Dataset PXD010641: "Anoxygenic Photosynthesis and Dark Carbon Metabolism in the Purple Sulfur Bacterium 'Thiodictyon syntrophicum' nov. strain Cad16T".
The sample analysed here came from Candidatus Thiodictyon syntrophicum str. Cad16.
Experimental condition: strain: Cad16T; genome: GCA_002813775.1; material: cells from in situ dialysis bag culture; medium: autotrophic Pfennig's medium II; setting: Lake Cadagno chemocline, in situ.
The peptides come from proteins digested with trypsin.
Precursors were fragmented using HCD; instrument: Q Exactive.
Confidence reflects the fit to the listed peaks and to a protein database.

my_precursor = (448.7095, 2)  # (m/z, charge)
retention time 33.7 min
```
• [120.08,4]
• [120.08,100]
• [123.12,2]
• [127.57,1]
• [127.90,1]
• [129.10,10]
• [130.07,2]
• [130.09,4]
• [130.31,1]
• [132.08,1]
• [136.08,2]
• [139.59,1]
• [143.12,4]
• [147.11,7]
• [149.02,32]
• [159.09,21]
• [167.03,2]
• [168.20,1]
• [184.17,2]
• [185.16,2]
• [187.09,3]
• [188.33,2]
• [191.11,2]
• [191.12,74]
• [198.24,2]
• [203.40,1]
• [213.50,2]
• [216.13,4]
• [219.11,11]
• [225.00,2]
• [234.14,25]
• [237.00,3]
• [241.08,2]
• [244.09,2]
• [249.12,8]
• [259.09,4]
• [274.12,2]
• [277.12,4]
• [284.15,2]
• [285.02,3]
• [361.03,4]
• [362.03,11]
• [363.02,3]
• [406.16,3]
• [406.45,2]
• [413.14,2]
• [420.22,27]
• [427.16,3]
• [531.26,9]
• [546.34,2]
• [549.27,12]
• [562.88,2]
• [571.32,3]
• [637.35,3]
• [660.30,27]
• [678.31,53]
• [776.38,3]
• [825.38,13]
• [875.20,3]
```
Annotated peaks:
y1+	147.11
y2+	234.14
y3+	420.22
y4+	549.27
y5+	678.31
y6+	825.38
b2+	219.11
y1-H2O+	129.10
y1-NH3+	130.09
y2-H2O+	216.13
y4-H2O+	531.26
y5-H2O+	660.30
a2+	191.12
internal EE-H2O	241.08
internal FE-CO	249.12
internal EE	259.09
internal WS	274.12
internal FE	277.12
internal FEE	406.16
immonium F	120.08
immonium W	159.09
Peptide: AFEEWSK [0.99]
PTMs: none
Chemical formula: C42H57N9O13
Intensity explained: 78%
Bond coverage: 6 of 6
Protein match: Sulfide:quinone reductase (THSYN_32215, A0A2K8UJ33)
Residues: 322-328
Taxon: Candidatus Thiodictyon